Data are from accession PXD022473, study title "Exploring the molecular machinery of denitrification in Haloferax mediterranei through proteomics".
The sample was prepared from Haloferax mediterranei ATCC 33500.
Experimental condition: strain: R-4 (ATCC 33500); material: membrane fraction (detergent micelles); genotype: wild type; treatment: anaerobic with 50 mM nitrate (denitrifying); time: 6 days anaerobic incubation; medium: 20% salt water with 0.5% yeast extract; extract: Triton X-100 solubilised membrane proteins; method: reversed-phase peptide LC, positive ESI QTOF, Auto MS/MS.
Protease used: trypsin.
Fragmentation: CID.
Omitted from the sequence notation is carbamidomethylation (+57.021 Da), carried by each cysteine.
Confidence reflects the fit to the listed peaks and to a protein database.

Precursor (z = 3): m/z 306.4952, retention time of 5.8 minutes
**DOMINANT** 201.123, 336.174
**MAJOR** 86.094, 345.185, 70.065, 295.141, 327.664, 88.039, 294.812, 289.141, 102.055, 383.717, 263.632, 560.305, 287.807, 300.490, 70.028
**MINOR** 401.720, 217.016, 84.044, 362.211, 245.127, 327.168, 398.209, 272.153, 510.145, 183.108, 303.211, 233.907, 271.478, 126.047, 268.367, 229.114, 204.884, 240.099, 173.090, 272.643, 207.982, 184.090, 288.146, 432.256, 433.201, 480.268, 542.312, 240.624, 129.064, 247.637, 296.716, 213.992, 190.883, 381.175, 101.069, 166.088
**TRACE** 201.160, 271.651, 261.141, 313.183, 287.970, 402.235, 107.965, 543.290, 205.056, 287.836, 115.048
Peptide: DLEQEKR
ID confidence: 0.95
Formula: C37H64N12O15 | Intensity explained: 47% | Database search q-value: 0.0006 | Protein: A-type ATP synthase subunit I (atpI, I3R1C6) | Protein positions: 221-227 | Protein's organism: Haloferax mediterranei | Order taken from the database: K6-R7
Ion assignments: 84.044 Imm-E-H2O | 86.094 Imm-L/I | 88.039 a(1) | 101.069 Imm-Q | 102.055 Imm-E | 201.123 a(2) | 229.114 b(2) | 271.651 y(4)-H2O++ | 272.153 y(4)-NH3++ | 300.490 precursor-H2O+++ | 303.211 y(2) | 336.174 y(5)-H2O++ | 345.185 y(5)++ | 401.720 y(6)++ | 432.256 y(3) | 542.312 y(4)-H2O | 543.290 y(4)-NH3 | 560.305 y(4)